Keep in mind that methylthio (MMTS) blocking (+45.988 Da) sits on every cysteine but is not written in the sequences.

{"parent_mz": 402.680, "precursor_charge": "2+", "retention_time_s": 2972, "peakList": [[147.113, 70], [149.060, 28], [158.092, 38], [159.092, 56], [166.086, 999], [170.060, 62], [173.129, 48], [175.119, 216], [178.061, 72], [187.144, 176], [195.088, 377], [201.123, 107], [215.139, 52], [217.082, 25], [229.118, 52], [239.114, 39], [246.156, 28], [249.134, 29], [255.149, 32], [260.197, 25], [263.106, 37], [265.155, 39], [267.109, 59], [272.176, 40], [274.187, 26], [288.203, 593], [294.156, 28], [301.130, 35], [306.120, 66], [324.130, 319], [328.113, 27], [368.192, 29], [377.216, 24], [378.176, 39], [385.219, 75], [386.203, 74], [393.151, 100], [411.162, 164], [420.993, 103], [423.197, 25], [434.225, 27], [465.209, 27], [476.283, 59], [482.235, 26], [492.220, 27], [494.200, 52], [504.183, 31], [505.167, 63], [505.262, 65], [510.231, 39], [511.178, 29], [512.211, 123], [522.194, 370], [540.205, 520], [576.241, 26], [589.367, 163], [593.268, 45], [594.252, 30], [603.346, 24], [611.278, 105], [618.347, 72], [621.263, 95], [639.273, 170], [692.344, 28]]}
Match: GHESEVF
Probability: 0.95
Runners-up: nothing close
Calculated mass: 803.3450 Da | Share of listed intensity explained: 56% | Peptide ends: one end was not made by the enzyme | Order not shown by the fragments: G1-H2
Fragment assignments: 166.086 [y1+], 195.088 [b2+], 201.123 [internal EV-CO], 217.082 [internal ES], 229.118 [internal EV], 239.114 [internal HE-CO], 265.155 [y2+], 267.109 [internal HE], 306.120 [b3-H2O+], 324.130 [b3+], 393.151 [b4-H2O+], 411.162 [b4+], 512.211 [a5+], 522.194 [b5-H2O+], 540.205 [b5+], 611.278 [a6+], 621.263 [b6-H2O+], 639.273 [b6+]

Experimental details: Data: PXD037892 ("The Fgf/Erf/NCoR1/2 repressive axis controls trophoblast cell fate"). Species: Mus musculus. Conditions of this sample: strain: TSGFP trophoblast stem cell line; material: trophoblast stem cells; genotype: Tbl1x-3xFlag overexpression; treatment: PD0325901; dose: 3 µM; extract: anti-FLAG co-immunoprecipitation of nuclear extract, on-bead digest; method: Orbitrap Fusion Lumos. Proteins were subjected to digestion with trypsin. Fragmentation | HCD.